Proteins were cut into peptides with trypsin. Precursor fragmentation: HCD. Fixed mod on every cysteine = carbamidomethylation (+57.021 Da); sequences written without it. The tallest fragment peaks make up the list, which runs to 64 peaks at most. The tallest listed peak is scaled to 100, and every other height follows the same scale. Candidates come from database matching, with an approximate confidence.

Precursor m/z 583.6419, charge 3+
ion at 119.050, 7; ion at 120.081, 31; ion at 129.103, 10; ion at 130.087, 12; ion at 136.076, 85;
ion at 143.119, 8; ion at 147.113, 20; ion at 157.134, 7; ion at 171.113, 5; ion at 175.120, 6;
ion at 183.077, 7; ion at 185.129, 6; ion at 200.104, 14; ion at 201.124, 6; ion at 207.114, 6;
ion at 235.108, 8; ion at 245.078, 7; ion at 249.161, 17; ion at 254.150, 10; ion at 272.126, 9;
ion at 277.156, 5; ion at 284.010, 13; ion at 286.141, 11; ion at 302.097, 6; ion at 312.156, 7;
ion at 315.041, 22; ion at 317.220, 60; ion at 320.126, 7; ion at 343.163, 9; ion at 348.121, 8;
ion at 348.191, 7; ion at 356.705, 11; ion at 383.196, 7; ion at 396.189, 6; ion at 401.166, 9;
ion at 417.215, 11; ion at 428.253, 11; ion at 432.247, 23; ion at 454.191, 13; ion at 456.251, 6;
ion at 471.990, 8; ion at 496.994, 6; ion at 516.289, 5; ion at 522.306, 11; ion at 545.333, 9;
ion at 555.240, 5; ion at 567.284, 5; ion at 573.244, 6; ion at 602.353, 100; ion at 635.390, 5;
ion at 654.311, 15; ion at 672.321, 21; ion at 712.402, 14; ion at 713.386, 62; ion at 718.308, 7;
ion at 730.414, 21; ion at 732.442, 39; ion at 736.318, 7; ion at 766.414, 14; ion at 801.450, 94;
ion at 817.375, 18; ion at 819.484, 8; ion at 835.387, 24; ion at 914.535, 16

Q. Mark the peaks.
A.
y(1)	147.11
y(3)	317.22
y(4)	432.25
y(5)	545.33
y(6)	602.35
y(7)	730.41
y(8)	801.45
y(9)	914.54
b(3)	272.13
b(4)	401.17
b(7)	672.32
b(8)	835.39
y(1)-NH3	130.09
y(7)-H2O	712.40
y(7)-NH3	713.39
y(7)-H2O++	356.71
b(7)-H2O	654.31
b(8)-H2O	817.38
a(2)	129.10
internal GL-CO	143.12
internal LA-CO	157.13
internal GL	171.11
internal LA	185.13
internal AQ	200.10
internal SL	201.12
internal AY-CO	207.11
internal AY	235.11
internal DQ[Deamidated]	245.08
internal YI-CO	249.16
internal YI	277.16
internal GLD	286.14
internal GDQ[Deamidated]	302.10
internal GLDG	343.16
internal LAY	348.19
Imm-Y	136.08

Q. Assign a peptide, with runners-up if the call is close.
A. VGDQ[Deamidated]SLAYIAQGLDGLK
Probability: 0.99

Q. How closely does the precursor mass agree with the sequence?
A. The error is +2.7 ppm relative to the theoretical m/z of 583.6404.

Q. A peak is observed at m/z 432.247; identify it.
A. Peak m/z 432.247 -> y(4): the last 4 residues (DGLK), charge 1+.

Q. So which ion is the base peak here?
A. m/z 602.353 corresponds to y(6), i.e. the last 6 residues (GLDGLK), charge 1+.

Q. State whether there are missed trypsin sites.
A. No missed cleavages.